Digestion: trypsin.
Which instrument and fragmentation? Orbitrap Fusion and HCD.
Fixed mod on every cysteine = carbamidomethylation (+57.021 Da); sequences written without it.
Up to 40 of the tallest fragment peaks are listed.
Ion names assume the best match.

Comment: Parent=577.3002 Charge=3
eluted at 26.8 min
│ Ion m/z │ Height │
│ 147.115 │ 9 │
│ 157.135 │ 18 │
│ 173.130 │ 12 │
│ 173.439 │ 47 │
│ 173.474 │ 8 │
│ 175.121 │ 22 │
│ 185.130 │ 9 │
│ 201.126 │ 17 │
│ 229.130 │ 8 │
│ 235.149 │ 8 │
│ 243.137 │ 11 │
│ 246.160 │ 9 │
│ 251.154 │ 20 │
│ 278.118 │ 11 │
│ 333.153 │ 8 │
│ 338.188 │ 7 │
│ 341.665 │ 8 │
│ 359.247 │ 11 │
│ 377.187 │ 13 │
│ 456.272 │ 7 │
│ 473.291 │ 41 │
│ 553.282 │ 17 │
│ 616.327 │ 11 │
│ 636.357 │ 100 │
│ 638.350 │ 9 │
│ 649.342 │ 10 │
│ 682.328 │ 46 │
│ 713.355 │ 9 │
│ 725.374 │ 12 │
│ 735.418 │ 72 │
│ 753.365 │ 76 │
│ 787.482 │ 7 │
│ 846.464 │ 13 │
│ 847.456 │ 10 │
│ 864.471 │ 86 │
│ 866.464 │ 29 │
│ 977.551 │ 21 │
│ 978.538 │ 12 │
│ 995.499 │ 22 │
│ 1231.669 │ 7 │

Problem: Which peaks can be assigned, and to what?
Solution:
- 175.121: y1
- 246.160: y2
- 359.247: y3
- 473.291: y4
- 636.357: y5
- 735.418: y6
- 864.471: y7
- 977.551: y8
- 251.154: b2
- 338.188: b3
- 553.282: b5
- 682.328: b6
- 341.665: b6++
- 753.365: b7
- 377.187: b7++
- 995.499: b9
- 229.130: y2-NH3
- 846.464: y7-H2O
- 847.456: y7-NH3
- 333.153: b6-NH3++
- 725.374: a7
- 157.135: int. AI-CO
- 185.130: int. AI
- 243.137: int. IE
- 278.118: int. YN

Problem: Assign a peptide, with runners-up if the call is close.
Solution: IHSSQEAIEVYNLAR - 99%